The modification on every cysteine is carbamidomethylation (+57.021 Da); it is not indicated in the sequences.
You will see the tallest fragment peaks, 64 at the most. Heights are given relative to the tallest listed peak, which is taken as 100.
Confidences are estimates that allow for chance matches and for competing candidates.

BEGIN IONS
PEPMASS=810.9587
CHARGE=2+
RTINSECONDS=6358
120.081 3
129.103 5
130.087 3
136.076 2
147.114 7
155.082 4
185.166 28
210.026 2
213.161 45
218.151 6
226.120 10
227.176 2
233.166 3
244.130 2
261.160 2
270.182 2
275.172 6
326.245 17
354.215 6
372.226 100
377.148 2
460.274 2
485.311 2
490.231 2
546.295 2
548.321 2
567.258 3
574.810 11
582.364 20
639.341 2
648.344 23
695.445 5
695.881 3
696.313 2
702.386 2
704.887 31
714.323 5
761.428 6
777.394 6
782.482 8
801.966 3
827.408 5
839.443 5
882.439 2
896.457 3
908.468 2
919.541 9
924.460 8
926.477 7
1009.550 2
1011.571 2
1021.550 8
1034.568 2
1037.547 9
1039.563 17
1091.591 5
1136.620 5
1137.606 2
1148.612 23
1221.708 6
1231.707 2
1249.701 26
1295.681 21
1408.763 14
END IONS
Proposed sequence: VILFGGDHSLPIPGAK - high, 99%
Modifications: none
Theoretical neutral mass: 1619.9035 Da
Observed mass: 1619.903 Da
Stretches of unproven order: none
Matched peaks: 147.114 y1, 218.151 y2, 275.172 y3, 372.226 y4, 485.311 y5, 582.364 y6, 695.445 y7, 782.482 y8, 919.541 y9, 460.274 y9++, 1034.568 y10, 1091.591 y11, 546.295 y11++, 1148.612 y12, 574.810 y12++, 1295.681 y13, 648.344 y13++, 1408.763 y14, 704.887 y14++, 761.428 y15++, 213.161 b2, 326.245 b3, 702.386 b7, 839.443 b8, 926.477 b9, 1039.563 b10, 1136.620 b11, 1249.701 b12, 129.103 y1-H2O, 130.087 y1-NH3, 354.215 y4-H2O, 639.341 y13-H2O++, 695.881 y14-H2O++, 908.468 b9-H2O, 1021.550 b10-H2O, 185.166 a2, 1011.571 a10, 1221.708 a12, 155.082 internal PG, 226.120 internal PGA, 227.176 internal IL, 233.166 internal LF-CO, 261.160 internal LF, 377.148 internal FGGD, 120.081 immonium F

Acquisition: Proteins were proteolysed with trypsin. Acquired on Q Exactive.